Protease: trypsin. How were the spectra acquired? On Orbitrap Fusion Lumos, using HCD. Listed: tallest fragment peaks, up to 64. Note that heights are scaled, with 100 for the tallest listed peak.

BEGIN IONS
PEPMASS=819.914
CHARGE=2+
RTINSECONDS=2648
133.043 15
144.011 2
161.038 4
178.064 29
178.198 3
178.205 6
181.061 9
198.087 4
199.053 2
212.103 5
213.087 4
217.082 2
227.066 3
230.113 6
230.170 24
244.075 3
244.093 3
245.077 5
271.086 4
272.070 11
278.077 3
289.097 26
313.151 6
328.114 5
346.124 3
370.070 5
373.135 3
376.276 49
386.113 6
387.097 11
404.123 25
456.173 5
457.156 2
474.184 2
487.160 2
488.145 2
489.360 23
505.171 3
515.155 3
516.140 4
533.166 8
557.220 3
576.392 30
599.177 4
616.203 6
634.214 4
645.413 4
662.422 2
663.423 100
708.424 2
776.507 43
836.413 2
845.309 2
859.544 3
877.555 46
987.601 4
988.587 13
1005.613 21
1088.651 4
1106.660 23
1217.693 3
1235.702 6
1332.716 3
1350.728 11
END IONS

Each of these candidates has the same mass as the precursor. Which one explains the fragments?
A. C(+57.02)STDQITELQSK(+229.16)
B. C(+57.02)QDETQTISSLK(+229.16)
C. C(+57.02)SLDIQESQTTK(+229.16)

Best fit: B
b and y ion matches: 1 for A, 14 for B and 1 for C.

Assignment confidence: almost certain, 99%
Marked peaks: a1 (133.043); int TQ-H2O (212.103); int DE-CO (217.082); int DE-H2O (227.066); int TQ (230.113); tag ion (230.170); int QD (244.093); int DE (245.077); b2-H2O (271.086); b2-NH3 (272.070); b2 (289.097); int DET-H2O (328.114); int DET (346.124); int QDE (373.135); y1 (376.276); b3-H2O (386.113); b3-NH3 (387.097); b3 (404.123); int QDET (474.184); y2 (489.360); a4 (505.171); b4-H2O (515.155); b4-NH3 (516.140); b4 (533.166); y3 (576.392); b5-H2O (616.203); b5 (634.214); y4-H2O (645.413); y4 (663.423); y5 (776.507); b7-H2O (845.309); y6-H2O (859.544); y6 (877.555); y7-H2O (987.601); y7-NH3 (988.587); y7 (1005.613); y8-H2O (1088.651); y8 (1106.660); y9-H2O (1217.693); y9 (1235.702); y10-H2O (1332.716); y10 (1350.728)